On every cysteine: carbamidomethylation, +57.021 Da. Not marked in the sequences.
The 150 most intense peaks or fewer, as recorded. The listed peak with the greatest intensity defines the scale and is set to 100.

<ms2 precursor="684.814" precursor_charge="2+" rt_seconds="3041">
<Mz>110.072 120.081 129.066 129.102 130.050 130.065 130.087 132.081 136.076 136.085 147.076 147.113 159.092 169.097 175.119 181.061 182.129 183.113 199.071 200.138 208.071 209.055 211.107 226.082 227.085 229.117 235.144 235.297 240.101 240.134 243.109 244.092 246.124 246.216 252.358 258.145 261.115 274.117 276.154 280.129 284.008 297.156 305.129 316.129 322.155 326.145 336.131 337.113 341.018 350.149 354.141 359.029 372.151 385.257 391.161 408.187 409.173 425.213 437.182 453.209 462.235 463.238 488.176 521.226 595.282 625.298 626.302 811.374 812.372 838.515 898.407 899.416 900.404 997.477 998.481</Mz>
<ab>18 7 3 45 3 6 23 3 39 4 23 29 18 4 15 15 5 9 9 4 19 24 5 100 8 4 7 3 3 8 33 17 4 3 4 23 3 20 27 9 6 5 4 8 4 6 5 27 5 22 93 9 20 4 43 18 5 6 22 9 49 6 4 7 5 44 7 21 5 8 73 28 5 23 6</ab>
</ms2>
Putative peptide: ENQVSWYWEK
Match confidence: very high
Intensity explained: 68%; Bond coverage: 8 of 9; Organism: Homo sapiens; Neutral mass: 1367.613 Da; Order taken from the database: E1-N2
Annotation: 129.102 = y1-H2O, 130.087 = y1-NH3, 136.076 = Imm-Y, 147.113 = y1, 159.092 = Imm-W, 226.082 = b2-H2O, 227.085 = b2-H2O M+1, 243.109 = int. NQ, 244.092 = b2, 246.124 = int. SW-CO, 258.145 = y2-H2O, 274.117 = int. SW, 276.154 = y2, 316.129 = int. WE, 322.155 = int. WY-CO, 350.149 = int. WY, 354.141 = b3-H2O, 372.151 = b3, 437.182 = int. SWY, 453.209 = b4-H2O, 462.235 = y3, 463.238 = y3 M+1, 625.298 = y4, 626.302 = y4 M+1, 811.374 = y5, 812.372 = y5 M+1, 898.407 = y6, 899.416 = y6 M+1, 997.477 = y7, 998.481 = y7 M+1

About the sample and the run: Biological source: Homo sapiens. The data were collected using HCD fragmentation.